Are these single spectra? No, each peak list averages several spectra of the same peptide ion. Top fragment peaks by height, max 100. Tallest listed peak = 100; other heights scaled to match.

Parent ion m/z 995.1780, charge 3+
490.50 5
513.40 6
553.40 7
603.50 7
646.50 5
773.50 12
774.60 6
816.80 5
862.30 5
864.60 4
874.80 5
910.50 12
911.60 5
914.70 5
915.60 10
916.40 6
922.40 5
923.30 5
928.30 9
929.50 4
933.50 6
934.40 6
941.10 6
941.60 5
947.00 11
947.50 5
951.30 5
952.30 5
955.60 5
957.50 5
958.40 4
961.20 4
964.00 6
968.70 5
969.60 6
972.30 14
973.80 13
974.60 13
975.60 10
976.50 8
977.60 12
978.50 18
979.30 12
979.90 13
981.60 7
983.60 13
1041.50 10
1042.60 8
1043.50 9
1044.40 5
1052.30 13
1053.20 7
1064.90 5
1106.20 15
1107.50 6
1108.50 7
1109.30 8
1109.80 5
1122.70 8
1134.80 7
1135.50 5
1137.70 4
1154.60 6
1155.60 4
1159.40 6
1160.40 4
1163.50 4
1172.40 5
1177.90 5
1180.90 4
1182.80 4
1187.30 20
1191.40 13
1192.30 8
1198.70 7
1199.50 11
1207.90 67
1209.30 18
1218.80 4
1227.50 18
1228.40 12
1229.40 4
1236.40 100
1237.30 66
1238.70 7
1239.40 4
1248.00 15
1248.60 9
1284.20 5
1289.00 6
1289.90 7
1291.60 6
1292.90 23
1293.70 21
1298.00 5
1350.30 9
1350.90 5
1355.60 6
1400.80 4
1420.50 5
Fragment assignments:
| m/z | ion |
|---|---|
| 773.50 | y7 |
| 910.50 | y8 +H |
| 1041.50 | y9 +M |
| 1154.60 | y10 +L |
| 1291.60 | y11 +H |
| 1052.30 | y18++ |
| 1207.90 | y21++ +PTL |
| 1236.40 | y22++ +G |
| 1292.90 | y23++ +L |
| 513.40 | b5 |
| 1107.50 | b11 |
| 915.60 | b17++ |
| 972.30 | b18++ +L |
| 1106.20 | b20++ +MH |
| 1191.40 | b22++ +GI |
| 1248.00 | b23++ +L |
| 978.50 | y17-H2O++ |
| 774.60 | y7 13C |
| 911.60 | y8 13C |
| 1042.60 | y9 13C |
| 1155.60 | y10 13C |
Best hit: PSTNLGPTLEPEEVVEHLMHGILTNQK (secure, 98%)
Formula: C130H211N35O43S
Share of listed intensity explained: 37%
Protein match: Estradiol 17-beta-dehydrogenase 11 (Hsd17b11, Q6AYS8)
Location: 229-255
Taxon: Rattus norvegicus

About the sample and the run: This one is from Rattus norvegicus. The fragments were produced by CID. Low-resolution MS/MS; allow 0.5 m/z on fragment masses.